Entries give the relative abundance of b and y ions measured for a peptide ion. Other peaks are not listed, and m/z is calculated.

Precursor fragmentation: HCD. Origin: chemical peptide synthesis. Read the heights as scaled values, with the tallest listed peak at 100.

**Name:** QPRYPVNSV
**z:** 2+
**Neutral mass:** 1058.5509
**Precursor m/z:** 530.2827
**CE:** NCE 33
idx|m/z|I(rel)|annotation
1|118.086|27|y1
2|205.118|100|y2
3|273.145|2|b4^2
4|319.161|14|y3
5|321.672|10|b5^2
6|371.206|3|b6^2
7|382.220|6|b3
8|418.230|1|y4
9|428.227|4|b7^2
10|466.253|1|y8^2
11|471.743|45|b8^2
12|515.282|8|y5
13|545.283|18|b4
14|642.336|4|b5
15|741.404|62|b6
16|834.447|7|y7
17|855.447|45|b7
18|931.500|7|y8
19|942.479|9|b8

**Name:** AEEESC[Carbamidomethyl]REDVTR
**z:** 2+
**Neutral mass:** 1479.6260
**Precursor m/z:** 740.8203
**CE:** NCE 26
idx|m/z|I(rel)|annotation
1|175.119|27|y1
2|201.087|11|b2
3|276.167|6|y2
4|330.130|6|b3
5|375.235|97|y3
6|459.172|2|b4
7|490.262|15|y4
8|511.738|31|y8^2
9|553.706|3|b9^2
10|576.259|42|y9^2
11|619.305|7|y5
12|640.780|100|y10^2
13|653.764|3|b11^2
14|862.336|3|b7
15|1106.406|56|b9
16|1205.474|8|b10
17|1306.522|11|b11

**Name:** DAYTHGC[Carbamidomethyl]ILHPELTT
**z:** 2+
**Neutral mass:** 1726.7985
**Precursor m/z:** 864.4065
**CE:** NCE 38
idx|m/z|I(rel)|annotation
1|120.066|9|y1
2|187.071|29|b2
3|221.113|26|y2
4|334.197|9|y3
5|350.135|37|b3
6|403.150|3|b7^2
7|451.182|17|b4
8|459.692|2|b8^2
9|463.240|3|y4
10|542.279|17|y9^2
11|560.293|40|y5
12|584.764|25|b10^2
13|588.241|35|b5
14|633.290|4|b11^2
15|639.319|4|y11^2
16|645.263|41|b6
17|697.352|13|y6
18|697.812|18|b12^2
19|754.354|3|b13^2
20|805.293|100|b7
21|918.377|76|b8
22|1031.462|84|b9
23|1083.550|3|y9
24|1168.520|17|b10
25|1277.631|5|y11

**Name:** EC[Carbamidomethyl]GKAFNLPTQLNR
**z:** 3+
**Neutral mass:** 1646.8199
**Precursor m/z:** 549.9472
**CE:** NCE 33
idx|m/z|I(rel)|annotation
1|175.119|4|y1
2|289.162|3|y2
3|290.081|3|b2
4|316.180|1|y5^2
5|347.102|1|b3
6|364.706|25|y6^2
7|402.246|9|y3
8|404.176|1|b7^2
9|421.248|1|y7^2
10|460.718|1|b8^2
11|475.197|1|b4
12|530.305|16|y4
13|546.234|2|b5
14|587.322|1|y10^2
15|631.352|34|y5
16|679.881|2|y12^2
17|728.405|100|y6
18|759.896|1|y13^2
19|807.345|8|b7
20|841.489|3|y7
21|920.429|3|b8
22|955.532|1|y8
23|1102.600|1|y9
24|1173.637|1|y10

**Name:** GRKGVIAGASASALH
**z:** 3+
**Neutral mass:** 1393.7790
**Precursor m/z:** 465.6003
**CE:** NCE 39
idx|m/z|I(rel)|annotation
1|156.077|100|y1
2|200.127|1|b4^2
3|214.130|5|b2
4|249.661|3|b5^2
5|269.161|26|y2
6|306.203|1|b6^2
7|340.198|7|y3
8|341.722|1|b7^2
9|342.225|3|b3
10|370.232|1|b8^2
11|399.246|8|b4
12|405.751|1|b9^2
13|427.230|15|y4
14|449.267|1|b10^2
15|498.315|22|b5
16|585.299|11|y6
17|611.399|7|b6
18|656.336|2|y7
19|682.436|4|b7
20|713.358|6|y8
21|739.457|6|b8
22|784.395|2|y9
23|810.494|2|b9

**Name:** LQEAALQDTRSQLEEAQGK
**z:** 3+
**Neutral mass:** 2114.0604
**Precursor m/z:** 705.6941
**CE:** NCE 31
idx|m/z|I(rel)|annotation
1|147.113|10|y1
2|204.134|35|y2
3|242.150|100|b2
4|332.193|17|y3
5|371.193|26|b3
6|403.230|22|y4
7|442.230|7|b4
8|495.249|2|y9^2
9|513.267|6|b5
10|532.273|13|y5
11|573.299|2|y10^2
12|607.312|2|b11^2
13|623.823|31|y11^2
14|626.351|1|b6
15|661.315|10|y6
16|681.336|15|y12^2
17|745.366|25|y13^2
18|774.399|5|y7
19|792.405|1|b14^2
20|801.908|33|y14^2
21|837.426|36|y15^2
22|872.945|46|y16^2
23|902.458|2|y8
24|937.466|94|y17^2
25|984.985|2|b18^2
26|989.490|3|y9
27|1001.495|14|y18^2
28|1213.617|3|b11
29|1246.639|4|y11
30|1361.666|2|y12
31|1489.724|2|y13

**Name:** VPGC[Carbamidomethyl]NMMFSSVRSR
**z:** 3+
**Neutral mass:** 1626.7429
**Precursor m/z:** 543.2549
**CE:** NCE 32
idx|m/z|I(rel)|annotation
1|175.119|6|y1
2|197.128|4|b2
3|254.150|1|b3
4|346.196|1|y6^2
5|419.730|4|y7^2
6|485.250|8|y8^2
7|550.771|9|y9^2
8|607.792|16|y10^2
9|687.807|24|y11^2
10|716.318|100|y12^2
11|764.845|46|y13^2

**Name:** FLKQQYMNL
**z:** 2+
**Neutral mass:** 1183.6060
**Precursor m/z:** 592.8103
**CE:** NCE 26
idx|m/z|I(rel)|annotation
1|132.102|21|y1
2|246.145|74|y2
3|261.160|34|b2
4|377.185|25|y3
5|404.721|16|b6^2
6|470.241|15|b7^2
7|527.263|16|b8^2
8|645.372|33|b5
9|808.435|51|b6
10|924.461|100|y7
11|939.476|58|b7
12|1037.545|13|y8
13|1053.519|27|b8

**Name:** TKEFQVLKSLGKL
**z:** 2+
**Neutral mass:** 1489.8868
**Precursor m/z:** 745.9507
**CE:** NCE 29
idx|m/z|I(rel)|annotation
1|132.102|14|y1
2|230.150|47|b2
3|260.197|20|y2
4|317.218|33|y3
5|359.193|37|b3
6|430.302|10|y4
7|506.261|7|b4
8|517.334|28|y5
9|634.320|14|b5
10|645.429|25|y6
11|680.403|100|b12^2
12|695.427|23|y12^2
13|733.388|28|b6
14|758.513|36|y7
15|846.472|18|b7
16|857.582|26|y8
17|974.567|12|b8
18|985.640|27|y9
19|1132.709|33|y10
20|1174.683|10|b10
21|1231.704|18|b11

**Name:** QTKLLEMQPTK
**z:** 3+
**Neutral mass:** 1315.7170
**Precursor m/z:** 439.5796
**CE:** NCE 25
idx|m/z|I(rel)|annotation
1|147.113|22|y1
2|173.110|5|y3^2
3|230.114|1|b2
4|248.160|10|y2
5|302.660|9|y5^2
6|345.213|100|y3
7|357.213|2|b6^2
8|358.208|1|b3
9|422.733|3|b7^2
10|471.293|3|b4
11|473.272|13|y4
12|544.313|7|y9^2
13|584.377|1|b5
14|585.813|3|b10^2
15|594.836|11|y10^2
16|604.312|44|y5
17|713.419|6|b6
18|733.355|30|y6
19|844.460|5|b7
20|846.439|12|y7
21|959.523|6|y8

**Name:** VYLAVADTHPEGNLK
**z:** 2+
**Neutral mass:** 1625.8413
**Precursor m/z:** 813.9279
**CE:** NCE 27
idx|m/z|I(rel)|annotation
1|147.113|20|y1
2|260.197|6|y2
3|263.139|80|b2
4|376.223|66|b3
5|431.261|8|y4
6|447.260|65|b4
7|546.329|23|b5
8|590.801|24|y11^2
9|626.320|42|y12^2
10|657.357|73|y6
11|682.862|69|y13^2
12|732.393|9|b7
13|764.394|16|y14^2
14|794.416|25|y7
15|895.463|31|y8
16|970.499|17|b9
17|1010.490|44|y9
18|1081.527|100|y10
19|1180.596|42|y11
20|1251.633|49|y12
21|1364.717|26|y13

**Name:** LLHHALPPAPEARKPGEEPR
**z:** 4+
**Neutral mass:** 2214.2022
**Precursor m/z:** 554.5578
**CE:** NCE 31
idx|m/z|I(rel)|annotation
1|175.119|5|y1
2|227.175|2|b2
3|251.150|1|b4^2
4|272.172|26|y2
5|286.669|4|b5^2
6|343.211|12|b6^2
7|364.234|6|b3
8|391.737|40|b7^2
9|401.214|3|y3
10|422.558|42|y11^3
11|440.264|8|b8^2
12|475.782|5|b9^2
13|478.588|10|y13^3
14|501.293|3|b4
15|510.939|100|y14^3
16|520.286|15|y9^2
17|572.330|22|b5
18|584.807|8|y10^2
19|617.999|3|y17^3
20|633.333|99|y11^2
21|668.852|20|y12^2
22|684.331|5|y6
23|685.414|55|b6
24|717.378|82|y13^2
25|765.905|24|y14^2
26|857.965|2|y16^2
27|950.557|3|b9

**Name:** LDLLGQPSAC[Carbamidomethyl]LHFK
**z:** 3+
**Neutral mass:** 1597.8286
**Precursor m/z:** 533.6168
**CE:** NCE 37
idx|m/z|I(rel)|annotation
1|147.113|18|y1
2|229.118|61|b2
3|294.181|14|y2
4|342.202|32|b3
5|431.240|29|y3
6|480.242|41|y8^2
7|544.324|5|y4
8|704.355|14|y5
9|775.392|21|y6
10|862.424|25|y7
11|959.477|100|y8
12|1144.557|8|y10